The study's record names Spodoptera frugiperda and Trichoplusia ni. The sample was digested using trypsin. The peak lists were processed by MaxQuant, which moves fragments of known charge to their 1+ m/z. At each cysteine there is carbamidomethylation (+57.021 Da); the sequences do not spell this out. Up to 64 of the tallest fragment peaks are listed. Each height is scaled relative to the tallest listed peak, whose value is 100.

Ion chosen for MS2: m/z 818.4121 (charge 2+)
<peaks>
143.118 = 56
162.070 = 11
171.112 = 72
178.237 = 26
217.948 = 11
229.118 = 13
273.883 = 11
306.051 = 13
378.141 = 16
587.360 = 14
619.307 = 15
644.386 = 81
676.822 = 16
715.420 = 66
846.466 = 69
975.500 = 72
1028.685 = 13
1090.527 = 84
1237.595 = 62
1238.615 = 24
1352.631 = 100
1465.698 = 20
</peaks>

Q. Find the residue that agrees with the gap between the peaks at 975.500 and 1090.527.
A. A residue mass of 115.027, that of aspartate (D), matches the observed gap of 115.027.

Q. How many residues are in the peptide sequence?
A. A total of 15 residues.

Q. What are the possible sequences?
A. AVIDFDEMAGGLNKR (very high, 99%)

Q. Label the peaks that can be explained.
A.
mz,ion
1352.631,y12
1090.527,y10
644.386,y6
171.112,b2
975.500,y9
846.466,y8
715.420,y7
1237.595,y11
143.118,a2
1465.698,y13
676.822,y12++
619.307,y11++
587.360,y5
229.118,int(ID)

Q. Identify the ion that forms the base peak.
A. m/z 1352.631 is assigned as y12, that is, the last 12 residues (DFDEMAGGLNKR), charge 1+.

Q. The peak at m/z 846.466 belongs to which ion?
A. The ion at m/z 846.466 is y8, corresponding to the last 8 residues (MAGGLNKR), charge 1+.

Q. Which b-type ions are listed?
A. b2.

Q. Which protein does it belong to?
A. Signal recognition particle 54 kDa protein (LOC118275903, A0A2H1W1X2, Spodoptera frugiperda), residues 58 to 72; it is shared, with other genes numbering 1.